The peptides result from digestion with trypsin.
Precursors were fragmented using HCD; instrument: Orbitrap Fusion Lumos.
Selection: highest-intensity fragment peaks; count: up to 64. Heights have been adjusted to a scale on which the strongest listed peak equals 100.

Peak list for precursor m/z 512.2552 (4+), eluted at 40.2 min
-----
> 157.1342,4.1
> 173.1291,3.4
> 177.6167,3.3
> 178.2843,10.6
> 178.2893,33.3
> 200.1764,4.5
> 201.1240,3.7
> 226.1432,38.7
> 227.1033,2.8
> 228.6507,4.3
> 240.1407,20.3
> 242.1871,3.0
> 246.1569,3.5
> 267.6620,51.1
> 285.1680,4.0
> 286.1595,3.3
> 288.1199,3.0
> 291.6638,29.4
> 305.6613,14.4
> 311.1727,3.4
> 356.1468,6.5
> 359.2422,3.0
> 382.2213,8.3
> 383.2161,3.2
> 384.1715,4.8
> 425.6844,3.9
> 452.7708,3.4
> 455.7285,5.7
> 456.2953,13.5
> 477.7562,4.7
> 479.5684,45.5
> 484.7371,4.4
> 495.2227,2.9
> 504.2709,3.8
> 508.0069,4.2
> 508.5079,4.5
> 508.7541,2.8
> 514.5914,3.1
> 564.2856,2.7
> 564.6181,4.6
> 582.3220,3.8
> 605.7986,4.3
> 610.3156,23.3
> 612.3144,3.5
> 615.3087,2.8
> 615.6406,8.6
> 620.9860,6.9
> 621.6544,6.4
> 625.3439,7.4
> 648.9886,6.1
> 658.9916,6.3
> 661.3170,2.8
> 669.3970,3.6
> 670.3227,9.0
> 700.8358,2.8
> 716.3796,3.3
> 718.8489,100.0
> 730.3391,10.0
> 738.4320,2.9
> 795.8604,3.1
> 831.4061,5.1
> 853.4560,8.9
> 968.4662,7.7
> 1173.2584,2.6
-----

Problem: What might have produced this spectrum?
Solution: AGRPPMPEELHDEMPALR (almost certain)

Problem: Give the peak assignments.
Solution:
ion	m/z
y3 +ALR	359.2422
y4 +P	456.2953
y4^2	228.6507
y6 +EM	716.3796
y7 +D	831.4061
y8 +H	968.4662
y8^2	484.7371
y10^2 +EL	605.7986
y11^2 +E	670.3227
y12^2 +P	718.8489
y12^3	479.5684
y17^3	658.9916
b3 +AGR	285.1680
b4 +P	382.2213
b5^2 +P	240.1407
b6 +M	610.3156
b6^2	305.6613
b13^2	730.3391
b14^2 +M	795.8604
y11-H2O^2	661.3170
a6	582.3220
PE internal	227.1033
PEE internal	356.1468
ELHD internal	495.2227

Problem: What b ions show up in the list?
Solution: b3, b4, b5, b6, b13 and b14.

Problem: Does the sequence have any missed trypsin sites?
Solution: There are none.

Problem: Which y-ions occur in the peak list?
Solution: y3, y4, y6, y7, y8, y10, y11, y12 and y17.

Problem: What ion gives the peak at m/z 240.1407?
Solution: m/z 240.1407 corresponds to b5^2, i.e. the first 5 residues (AGRPP), charge 2+.